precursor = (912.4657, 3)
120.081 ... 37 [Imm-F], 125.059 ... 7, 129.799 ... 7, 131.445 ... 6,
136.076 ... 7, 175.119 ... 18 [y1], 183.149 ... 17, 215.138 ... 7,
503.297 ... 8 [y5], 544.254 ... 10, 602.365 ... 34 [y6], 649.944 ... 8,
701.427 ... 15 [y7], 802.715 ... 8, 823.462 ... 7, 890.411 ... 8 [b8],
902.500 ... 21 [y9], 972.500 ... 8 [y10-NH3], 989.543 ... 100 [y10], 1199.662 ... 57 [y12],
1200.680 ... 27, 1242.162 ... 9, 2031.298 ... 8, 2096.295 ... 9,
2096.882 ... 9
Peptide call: MFDSPVNVQSFAVNPISNSVVLGGTR (prob. 0.90)
PTMs: none
Calculated monoisotopic mass: 2734.3748 Da
Intensity explained: 68%
Bonds covered: 8 of 25
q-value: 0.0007
Protein: Uncharacterized protein (Tb11.01.0280, Q384J2)
Location: 239-264
Precursor neutral mass: 2734.375 Da
Residues whose order the peaks leave open: M1-V8, Q9-N14, P15-I16, N18-S19, L22-T25

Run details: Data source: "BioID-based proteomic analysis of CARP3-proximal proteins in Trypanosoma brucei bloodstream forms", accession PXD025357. The sample was prepared from Trypanosoma brucei. Recorded for this sample: material: cells; time: bloodstream form. Digested with trypsin. The instrument in this experiment was Q Exactive. Processing: isotope clusters collapsed and converted to charge 1; other peaks left as measured.